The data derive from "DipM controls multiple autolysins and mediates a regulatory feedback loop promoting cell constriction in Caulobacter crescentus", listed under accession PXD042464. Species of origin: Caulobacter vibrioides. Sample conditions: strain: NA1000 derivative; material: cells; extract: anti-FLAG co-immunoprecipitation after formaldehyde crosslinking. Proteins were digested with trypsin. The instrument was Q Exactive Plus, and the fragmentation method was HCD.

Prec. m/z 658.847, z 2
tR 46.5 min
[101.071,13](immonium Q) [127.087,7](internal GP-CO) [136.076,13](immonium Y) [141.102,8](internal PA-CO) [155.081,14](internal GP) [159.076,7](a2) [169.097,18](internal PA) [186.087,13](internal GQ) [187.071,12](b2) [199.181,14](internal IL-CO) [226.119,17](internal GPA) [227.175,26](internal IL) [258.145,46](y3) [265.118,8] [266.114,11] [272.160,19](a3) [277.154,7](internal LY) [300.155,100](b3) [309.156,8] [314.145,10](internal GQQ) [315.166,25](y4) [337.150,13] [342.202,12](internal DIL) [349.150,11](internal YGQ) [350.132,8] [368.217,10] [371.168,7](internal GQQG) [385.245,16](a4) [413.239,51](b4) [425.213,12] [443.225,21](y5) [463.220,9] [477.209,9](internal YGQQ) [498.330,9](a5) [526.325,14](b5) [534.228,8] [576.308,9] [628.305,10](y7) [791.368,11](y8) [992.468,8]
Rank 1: ADILLYGQQGPAA
Confidence in the match: secure
Mods: none
Matched intensity: 84%
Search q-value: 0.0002
Protein match: Soluble lytic murein transglycosylase SdpA (sdpA, A0A0H3C7P1)
Location: 210-222
Taxon: Caulobacter vibrioides
Cleavage: one end was not made by the enzyme
Order not fixed by the main ion series: A1-D2, G7-Q8, P11-A13